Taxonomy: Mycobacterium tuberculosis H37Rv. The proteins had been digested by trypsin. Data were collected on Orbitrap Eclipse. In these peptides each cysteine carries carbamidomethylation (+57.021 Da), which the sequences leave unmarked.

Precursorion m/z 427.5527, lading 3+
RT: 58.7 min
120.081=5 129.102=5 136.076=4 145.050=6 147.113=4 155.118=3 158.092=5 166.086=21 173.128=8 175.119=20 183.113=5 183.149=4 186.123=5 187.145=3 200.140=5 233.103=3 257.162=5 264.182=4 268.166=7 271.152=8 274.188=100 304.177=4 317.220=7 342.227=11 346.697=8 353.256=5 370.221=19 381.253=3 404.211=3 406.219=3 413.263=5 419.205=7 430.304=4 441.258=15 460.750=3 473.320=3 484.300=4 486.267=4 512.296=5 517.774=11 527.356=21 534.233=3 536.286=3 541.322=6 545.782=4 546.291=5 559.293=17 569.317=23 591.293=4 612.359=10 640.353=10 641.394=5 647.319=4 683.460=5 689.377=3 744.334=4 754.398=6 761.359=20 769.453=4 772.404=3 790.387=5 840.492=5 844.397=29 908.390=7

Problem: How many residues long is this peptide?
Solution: Peptide length = 10 residues.

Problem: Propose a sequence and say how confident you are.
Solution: VM(+15.99)NLDRFDVR (99%)

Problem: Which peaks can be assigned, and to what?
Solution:
120.081 → immonium F
158.092 → y1-17
175.119 → y1
183.113 → b2-64
257.162 → y2-17
274.188 → y2
346.697 → y5^2
404.211 → y6^2
406.219 → precursor-64^3
419.205 → int. DRF
460.750 → y7^2
517.774 → y8^2
534.233 → int. DRFD
536.286 → y4
559.293 → y9-64^2
591.293 → y9^2
790.387 → y6-17